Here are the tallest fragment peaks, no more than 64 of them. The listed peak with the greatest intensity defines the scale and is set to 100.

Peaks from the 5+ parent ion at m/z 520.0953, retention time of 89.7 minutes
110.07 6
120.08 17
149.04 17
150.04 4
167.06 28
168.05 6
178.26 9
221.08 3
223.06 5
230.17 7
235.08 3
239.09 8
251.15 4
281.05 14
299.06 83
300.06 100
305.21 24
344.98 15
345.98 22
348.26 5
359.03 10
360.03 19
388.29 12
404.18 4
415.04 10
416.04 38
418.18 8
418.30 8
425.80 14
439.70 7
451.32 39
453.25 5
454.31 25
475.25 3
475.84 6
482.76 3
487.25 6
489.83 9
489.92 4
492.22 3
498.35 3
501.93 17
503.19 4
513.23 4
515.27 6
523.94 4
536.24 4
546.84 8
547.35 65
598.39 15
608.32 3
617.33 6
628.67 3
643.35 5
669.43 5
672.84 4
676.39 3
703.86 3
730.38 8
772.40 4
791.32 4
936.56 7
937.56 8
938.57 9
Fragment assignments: 451.32 (y1 +K[TMTpro]), 598.39 (y2 +F), 669.43 (y3 +A), 703.86 (y9(2+)), 418.30 (b1 +[TMTpro]-L), 425.80 (b2(2+) +K[TMTpro]), 454.31 (b3(2+) +G), 489.83 (b4(2+) +A), 547.35 (b5(2+) +D), 546.84 (y7-H2O(2+)), 676.39 (int. K[TMTpro]GAD), 120.08 (F immonium), 305.21 (whole tag)
Candidate sequences:
1) [TMTpro]-LK[TMTpro]GADPEETILNAFK[TMTpro], carrying a calcium ion in place of two protons (+37.947 Da) at an undetermined site [good, 90%]
Source protein: Myosin regulatory light chain 2, ventricular/cardiac muscle isoform (Myl2, P51667) | Residues: 90-104 | Organism: Mus musculus | Neutral mass: 2595.440 Da

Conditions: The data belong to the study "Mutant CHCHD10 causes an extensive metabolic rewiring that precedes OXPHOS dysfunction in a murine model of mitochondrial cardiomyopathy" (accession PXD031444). Sample from Mus musculus. Recorded for this sample: material: heart. Digest: trypsin. MS2 spectra: HCD, acquired on Orbitrap Fusion Lumos.